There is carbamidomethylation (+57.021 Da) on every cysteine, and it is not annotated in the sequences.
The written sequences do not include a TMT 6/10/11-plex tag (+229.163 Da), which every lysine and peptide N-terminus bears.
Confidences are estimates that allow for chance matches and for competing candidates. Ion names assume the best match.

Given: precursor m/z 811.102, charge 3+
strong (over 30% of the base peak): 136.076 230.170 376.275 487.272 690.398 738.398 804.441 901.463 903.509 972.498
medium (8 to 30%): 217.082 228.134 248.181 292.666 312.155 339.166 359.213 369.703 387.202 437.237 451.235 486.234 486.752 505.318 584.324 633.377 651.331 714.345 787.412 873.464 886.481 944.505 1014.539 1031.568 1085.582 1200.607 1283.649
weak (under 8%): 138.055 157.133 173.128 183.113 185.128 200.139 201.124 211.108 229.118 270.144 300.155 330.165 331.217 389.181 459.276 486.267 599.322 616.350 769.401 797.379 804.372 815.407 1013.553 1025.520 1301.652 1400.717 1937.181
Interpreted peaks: 972.498 is b7; 487.272 is b2; 804.441 is y5; 738.398 is b5; 901.463 is b6; 230.170 is tag ion; 376.275 is y1; 690.398 is y4; 903.509 is y6; 136.076 is Y immonium; 505.318 is y2; 1031.568 is y7; 359.213 is b1; 1283.649 is b10-H2O; 1085.582 is b8; 1014.539 is y7-NH3; 787.412 is y5-NH3; 312.155 is internal IDT-H2O; 584.324 is b3; 486.234 is internal PPGYA; 228.134 is internal VQ; 873.464 is a6; 1200.607 is b9; 886.481 is y6-NH3; 217.082 is internal DT; 944.505 is a7; 633.377 is y3; 185.128 is internal AI; 200.139 is internal VQ-CO; 1013.553 is y7-H2O; 157.133 is internal AI-CO; 1301.652 is b10; 183.113 is internal TV-H2O; 229.118 is internal ID; 459.276 is a2; 330.165 is internal IDT; 173.128 is internal TV-CO; 1400.717 is b11; 201.124 is internal TV; 331.217 is a1; 616.350 is y9^2; 599.322 is internal PPGYAI; 300.155 is internal AID; 389.181 is internal PGYA
Top candidate: EQPPGYAIDTVQVNGQEK 99%
Modified residues: only the fixed ones | Intensity explained: 82% | Backbone bonds with an ion: 16 of 17 | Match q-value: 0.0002 | Precursor neutral mass: 2430.284 Da | Order taken from the database: P4-G5

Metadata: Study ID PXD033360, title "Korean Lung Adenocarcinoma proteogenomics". Sample from Homo sapiens. Sample conditions: material: lung tissue; clinical group: never-smoker lung adenocarcinoma without EGFR or ALK alteration; extract: tryptic peptides, high-pH reversed-phase fraction, global proteome; fraction: 21. Protein cleavage by trypsin. The spectra come from Q Exactive, and fragmentation was by HCD.